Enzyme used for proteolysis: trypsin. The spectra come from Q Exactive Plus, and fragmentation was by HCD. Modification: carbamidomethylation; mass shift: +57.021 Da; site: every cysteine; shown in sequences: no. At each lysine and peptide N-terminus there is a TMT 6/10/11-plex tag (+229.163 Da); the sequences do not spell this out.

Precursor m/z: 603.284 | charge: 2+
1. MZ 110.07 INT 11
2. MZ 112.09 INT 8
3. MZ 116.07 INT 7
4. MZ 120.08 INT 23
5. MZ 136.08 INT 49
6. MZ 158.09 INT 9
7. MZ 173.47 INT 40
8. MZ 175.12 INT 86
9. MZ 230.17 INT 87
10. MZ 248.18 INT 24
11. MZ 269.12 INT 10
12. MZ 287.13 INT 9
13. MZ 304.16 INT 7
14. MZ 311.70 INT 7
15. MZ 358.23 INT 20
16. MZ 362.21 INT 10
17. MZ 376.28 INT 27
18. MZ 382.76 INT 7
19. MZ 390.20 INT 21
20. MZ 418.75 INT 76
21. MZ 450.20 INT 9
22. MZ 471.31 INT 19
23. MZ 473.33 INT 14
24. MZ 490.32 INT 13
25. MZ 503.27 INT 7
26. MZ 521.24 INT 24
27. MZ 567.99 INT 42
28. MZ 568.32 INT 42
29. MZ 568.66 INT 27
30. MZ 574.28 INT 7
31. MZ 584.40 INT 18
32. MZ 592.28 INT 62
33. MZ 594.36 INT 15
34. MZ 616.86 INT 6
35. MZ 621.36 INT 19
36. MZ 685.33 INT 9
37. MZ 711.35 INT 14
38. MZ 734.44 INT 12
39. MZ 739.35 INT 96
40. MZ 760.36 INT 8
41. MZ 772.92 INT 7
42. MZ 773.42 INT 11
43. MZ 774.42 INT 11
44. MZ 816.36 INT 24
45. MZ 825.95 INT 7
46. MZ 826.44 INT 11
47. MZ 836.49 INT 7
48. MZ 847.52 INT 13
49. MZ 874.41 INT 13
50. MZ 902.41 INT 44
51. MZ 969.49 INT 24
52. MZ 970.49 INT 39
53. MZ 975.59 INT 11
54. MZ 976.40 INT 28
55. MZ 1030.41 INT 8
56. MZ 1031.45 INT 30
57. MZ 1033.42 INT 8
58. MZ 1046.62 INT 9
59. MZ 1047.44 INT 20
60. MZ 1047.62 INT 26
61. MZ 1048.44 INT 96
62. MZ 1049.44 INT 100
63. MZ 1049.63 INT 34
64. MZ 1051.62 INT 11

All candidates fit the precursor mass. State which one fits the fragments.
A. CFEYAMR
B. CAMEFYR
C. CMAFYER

Candidate C. Count the b and y ions that match: 4 for A, 5 for B and 10 for C.

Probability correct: 0.99
Fragment assignments: {"y1+": 175.12, "y2+": 304.16, "y5+": 685.33, "y6+": 816.36, "b1+": 390.20, "b2+": 521.24, "b3+": 592.28, "b4+": 739.35, "b5+": 902.41, "b6+": 1031.45, "y1-NH3+": 158.09, "y2-NH3+": 287.13, "y3-NH3+": 450.20, "a1+": 362.21, "a4+": 711.35, "a5+": 874.41, "imm(R-NH3)": 112.09, "imm(F)": 120.08, "imm(Y)": 136.08, "whole tag": 230.17}